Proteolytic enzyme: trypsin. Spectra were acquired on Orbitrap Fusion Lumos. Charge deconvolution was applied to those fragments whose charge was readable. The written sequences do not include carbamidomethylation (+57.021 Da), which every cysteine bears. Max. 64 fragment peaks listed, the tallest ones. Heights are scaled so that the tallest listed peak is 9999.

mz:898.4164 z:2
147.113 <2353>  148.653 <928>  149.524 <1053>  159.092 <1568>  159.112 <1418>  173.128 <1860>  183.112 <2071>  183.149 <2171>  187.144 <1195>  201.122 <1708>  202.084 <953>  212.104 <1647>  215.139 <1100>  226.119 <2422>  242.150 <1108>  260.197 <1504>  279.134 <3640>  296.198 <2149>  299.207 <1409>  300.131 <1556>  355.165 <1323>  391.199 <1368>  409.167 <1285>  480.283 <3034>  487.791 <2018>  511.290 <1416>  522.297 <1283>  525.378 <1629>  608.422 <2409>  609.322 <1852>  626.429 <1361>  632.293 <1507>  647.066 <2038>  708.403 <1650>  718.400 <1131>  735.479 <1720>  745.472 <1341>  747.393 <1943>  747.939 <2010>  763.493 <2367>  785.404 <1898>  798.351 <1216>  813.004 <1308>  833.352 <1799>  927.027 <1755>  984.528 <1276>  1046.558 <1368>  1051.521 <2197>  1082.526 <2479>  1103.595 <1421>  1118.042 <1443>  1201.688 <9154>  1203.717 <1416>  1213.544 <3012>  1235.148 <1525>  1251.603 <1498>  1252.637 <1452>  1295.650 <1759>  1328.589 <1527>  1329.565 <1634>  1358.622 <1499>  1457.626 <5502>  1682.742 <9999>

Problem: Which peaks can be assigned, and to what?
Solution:
* 147.113 = y1 +K
* 260.197 = y2 +I
* 480.283 = y4 +GY
* 609.322 = y5 +E
* 708.403 = y6 +V
* 1082.526 = y9 +CDV
* 1213.544 = y10 +M
* 1328.589 = y11 +D
* 1457.626 = y12 +E
* 1682.742 = y14 +PQ
* 833.352 = y14-NH3++
* 183.149 = a2

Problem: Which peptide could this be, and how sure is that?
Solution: LPQEDMCDVVEGYIK 99%

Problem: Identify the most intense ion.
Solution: m/z 1682.742 corresponds to y14, i.e. the last 14 residues (PQEDMCDVVEGYIK), charge 1+.